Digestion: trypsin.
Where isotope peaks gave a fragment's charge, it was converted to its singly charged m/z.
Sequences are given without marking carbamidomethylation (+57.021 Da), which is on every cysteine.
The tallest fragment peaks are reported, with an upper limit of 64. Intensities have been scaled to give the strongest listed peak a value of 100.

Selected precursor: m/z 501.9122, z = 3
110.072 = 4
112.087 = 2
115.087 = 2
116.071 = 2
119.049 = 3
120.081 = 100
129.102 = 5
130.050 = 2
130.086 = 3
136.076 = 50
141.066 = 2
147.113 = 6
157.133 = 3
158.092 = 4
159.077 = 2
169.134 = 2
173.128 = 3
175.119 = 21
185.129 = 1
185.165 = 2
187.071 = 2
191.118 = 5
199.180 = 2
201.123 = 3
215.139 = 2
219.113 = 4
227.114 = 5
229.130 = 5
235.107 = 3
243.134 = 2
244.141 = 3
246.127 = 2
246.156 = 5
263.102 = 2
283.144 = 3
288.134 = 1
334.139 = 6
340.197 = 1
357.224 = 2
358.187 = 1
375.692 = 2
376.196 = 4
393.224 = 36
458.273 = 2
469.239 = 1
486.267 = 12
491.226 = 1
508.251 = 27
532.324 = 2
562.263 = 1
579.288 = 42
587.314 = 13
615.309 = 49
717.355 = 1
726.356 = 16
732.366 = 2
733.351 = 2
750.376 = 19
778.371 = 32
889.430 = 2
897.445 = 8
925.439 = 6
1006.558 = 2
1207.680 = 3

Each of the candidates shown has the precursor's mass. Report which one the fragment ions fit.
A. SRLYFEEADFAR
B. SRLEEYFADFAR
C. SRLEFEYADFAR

The answer is SRLEEYFADFAR, option B.

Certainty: near certain
Marked peaks: 112.087 = imm(R-NH3); 120.081 = imm(F); 136.076 = imm(Y); 158.092 = y1-NH3; 159.077 = internal AD-CO; 175.119 = y1; 187.071 = internal AD; 191.118 = internal FA-CO; 215.139 = internal LE-CO; 219.113 = internal FA; 227.114 = b2-NH3; 229.130 = y2-NH3; 235.107 = internal DF-CO; 243.134 = internal LE; 244.141 = b2; 246.156 = y2; 263.102 = internal DF; 334.139 = internal FAD; 340.197 = b3-NH3; 357.224 = b3; 376.196 = y3-NH3; 393.224 = y3; 458.273 = a4; 469.239 = b4-NH3; 486.267 = b4; 491.226 = y4-NH3; 508.251 = y4; 562.263 = y5-NH3; 579.288 = y5; 587.314 = a5; 615.309 = b5; 726.356 = y6; 750.376 = a6; 778.371 = b6; 897.445 = a7; 925.439 = b7